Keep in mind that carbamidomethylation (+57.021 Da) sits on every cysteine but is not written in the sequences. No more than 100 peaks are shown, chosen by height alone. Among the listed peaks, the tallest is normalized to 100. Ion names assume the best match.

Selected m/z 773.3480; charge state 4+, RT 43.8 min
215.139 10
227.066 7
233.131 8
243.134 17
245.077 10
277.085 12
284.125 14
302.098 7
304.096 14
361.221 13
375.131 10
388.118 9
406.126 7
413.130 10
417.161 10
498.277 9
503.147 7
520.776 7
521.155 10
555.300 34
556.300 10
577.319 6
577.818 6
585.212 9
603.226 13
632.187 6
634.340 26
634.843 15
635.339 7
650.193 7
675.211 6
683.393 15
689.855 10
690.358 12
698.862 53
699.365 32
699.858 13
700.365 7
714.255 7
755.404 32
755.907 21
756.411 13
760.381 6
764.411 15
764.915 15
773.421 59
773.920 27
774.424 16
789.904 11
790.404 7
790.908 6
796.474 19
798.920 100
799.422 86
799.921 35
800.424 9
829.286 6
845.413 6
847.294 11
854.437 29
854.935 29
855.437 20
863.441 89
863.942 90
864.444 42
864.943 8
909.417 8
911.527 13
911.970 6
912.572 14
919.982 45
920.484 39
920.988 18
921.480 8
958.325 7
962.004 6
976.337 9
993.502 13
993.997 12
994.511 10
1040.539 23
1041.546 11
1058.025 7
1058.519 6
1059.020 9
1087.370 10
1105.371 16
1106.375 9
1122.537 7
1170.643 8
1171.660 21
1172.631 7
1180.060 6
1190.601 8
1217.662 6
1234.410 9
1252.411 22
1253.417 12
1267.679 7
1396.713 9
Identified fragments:
m/z 361.221: y3 +SVR
m/z 498.277: y4 +H
m/z 555.300: y5 +G
m/z 683.393: y6 +K
m/z 796.474: y7 +L
m/z 1040.539: y9 +ED
m/z 520.776: y9^2
m/z 577.319: y10^2 +L
m/z 1267.679: y11 +N
m/z 634.340: y11^2
m/z 1396.713: y12 +E
m/z 698.862: y12^2
m/z 755.404: y13^2 +I
m/z 798.920: y14^2 +S
m/z 863.441: y15^2 +E
m/z 919.982: y16^2 +I
m/z 993.502: y17^2 +M(ox)
m/z 1058.025: y18^2 +E
m/z 1122.537: y19^2 +E
m/z 1180.060: y20^2 +D
m/z 417.161: b4
m/z 603.226: b6 +GE
m/z 847.294: b8 +ED
m/z 976.337: b9 +E
m/z 1105.371: b10 +E
m/z 1252.411: b11 +M(ox)
m/z 689.855: y12-H2O^2
m/z 690.358: y12-NH3^2
m/z 789.904: y14-H2O^2
m/z 854.437: y15-H2O^2
m/z 284.125: b3-H2O
m/z 585.212: b6-H2O
m/z 714.255: b7-H2O
m/z 829.286: b8-H2O
m/z 958.325: b9-H2O
m/z 1087.370: b10-H2O
m/z 1234.410: b11-H2O
m/z 215.139: int. IE-CO
m/z 227.066: int. ED-H2O
m/z 243.134: int. IE
m/z 245.077: int. ED
m/z 277.085: int. EM(ox)
m/z 302.098: int. EDG
m/z 388.118: int. EEM(ox)-H2O
m/z 406.126: int. EEM(ox)
m/z 521.155: int. DEEM(ox)
m/z 556.300: y5 13C
m/z 577.818: y10^2 13C
m/z 634.843: y11^2 13C
m/z 699.365: y12^2 13C
m/z 755.907: y13^2 13C
m/z 756.411: y13^2 13C2
m/z 790.404: y14-H2O^2 13C
m/z 790.908: y14-H2O^2 13C2
m/z 799.422: y14^2 13C
m/z 799.921: y14^2 13C2
m/z 800.424: y14^2 13C3
m/z 854.935: y15-H2O^2 13C
m/z 855.437: y15-H2O^2 13C2
m/z 863.942: y15^2 13C
m/z 864.444: y15^2 13C2
m/z 864.943: y15^2 13C3
m/z 920.484: y16^2 13C
m/z 920.988: y16^2 13C2
m/z 993.997: y17^2 13C
m/z 1041.546: y9 13C
m/z 1058.519: y18^2 13C
m/z 1059.020: y18^2 13C2
m/z 1106.375: b10 13C
m/z 1253.417: b11 13C
Peptide call: ATEDGEEDEEM(ox)IESIENLEDLKGHSVR
Certainty: very high
Mods: oxidation on M11 | Molecular formula: C125H200N34O55S | Theoretical neutral mass: 3089.3619 Da | Mass error: +0.3 ppm | Cleavages seen: 19 of 26 | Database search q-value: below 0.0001 | From protein: DNA replication licensing factor MCM2 (MCM2, P49736) | Location: 157-183 | Organism: Homo sapiens

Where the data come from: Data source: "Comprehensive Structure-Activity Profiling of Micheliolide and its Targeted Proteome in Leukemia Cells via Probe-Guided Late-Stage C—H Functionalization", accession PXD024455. The sample derives from Homo sapiens. Conditions of this sample: strain: M9-ENL1; material: cell lysate; extract: neutravidin pull-down with biotinylated micheliolide probe. The protein sample was treated with trypsin for digestion. The fragmentation method was HCD, and the measurements were made on Q Exactive Plus.